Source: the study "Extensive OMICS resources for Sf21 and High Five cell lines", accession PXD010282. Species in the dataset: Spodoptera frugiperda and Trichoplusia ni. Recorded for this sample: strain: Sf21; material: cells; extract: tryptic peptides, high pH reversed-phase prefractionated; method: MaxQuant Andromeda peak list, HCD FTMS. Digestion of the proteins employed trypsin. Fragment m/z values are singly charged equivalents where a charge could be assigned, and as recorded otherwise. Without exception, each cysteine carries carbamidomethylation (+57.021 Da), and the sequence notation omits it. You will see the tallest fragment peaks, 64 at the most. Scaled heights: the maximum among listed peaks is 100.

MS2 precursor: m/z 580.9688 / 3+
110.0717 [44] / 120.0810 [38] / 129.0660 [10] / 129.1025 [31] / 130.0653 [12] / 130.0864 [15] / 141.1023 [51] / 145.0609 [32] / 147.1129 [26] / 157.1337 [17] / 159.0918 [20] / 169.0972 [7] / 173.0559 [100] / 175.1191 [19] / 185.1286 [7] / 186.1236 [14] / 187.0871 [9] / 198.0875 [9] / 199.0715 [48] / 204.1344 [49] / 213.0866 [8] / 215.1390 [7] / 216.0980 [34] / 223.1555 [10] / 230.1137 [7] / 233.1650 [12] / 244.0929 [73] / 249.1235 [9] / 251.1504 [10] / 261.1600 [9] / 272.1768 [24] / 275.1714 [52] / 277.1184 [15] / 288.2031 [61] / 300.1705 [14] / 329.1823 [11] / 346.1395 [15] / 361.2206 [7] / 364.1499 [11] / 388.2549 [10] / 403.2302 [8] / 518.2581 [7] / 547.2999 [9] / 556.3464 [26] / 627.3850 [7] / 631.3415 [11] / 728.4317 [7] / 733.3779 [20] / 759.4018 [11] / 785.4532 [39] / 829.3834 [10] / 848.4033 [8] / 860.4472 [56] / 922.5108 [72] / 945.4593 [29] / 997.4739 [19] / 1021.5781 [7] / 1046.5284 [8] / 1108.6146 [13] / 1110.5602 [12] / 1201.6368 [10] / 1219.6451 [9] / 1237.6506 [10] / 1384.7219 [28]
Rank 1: N(deam)GALFESVHGTAPAIAGK
Assignment confidence: highly likely, 95%
Next best: nothing close
Modifications: deamidation on N1 | Formula: C77H121N21O25 | Theoretical neutral mass: 1739.8842 Da | Mass error: +0.2 ppm | Intensity explained: 65% | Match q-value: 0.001 | Residues the ladder does not order: N1-G2, P13-A14
Annotation:
mz,ion
147.11,y(1)+ +K
204.13,y(2)+ +G
275.17,y(3)+ +A
388.25,y(4)+ +I
556.35,y(6)+ +PA
627.39,y(7)+ +A
728.43,y(8)+ +T
785.45,y(9)+ +G
922.51,y(10)+ +H
1021.58,y(11)+ +V
1108.61,y(12)+ +S
1237.65,y(13)+ +E
1384.72,y(14)+ +F
173.06,b(2)+ +N(deam)G
244.09,b(3)+ +A
129.10,y(1)-H2O+
130.09,y(1)-NH3+
186.12,y(2)-H2O+
1219.65,y(13)-H2O+
145.06,a(2)+
216.10,a(3)+
129.07,internal GA
141.10,internal AP-CO
157.13,internal AL-CO
169.10,internal AP
185.13,internal AL
230.11,internal GTA
233.17,internal LF-CO
249.12,internal FE-CO
261.16,internal LF
277.12,internal FE
346.14,internal FES-H2O
364.15,internal FES
110.07,imm H
120.08,imm F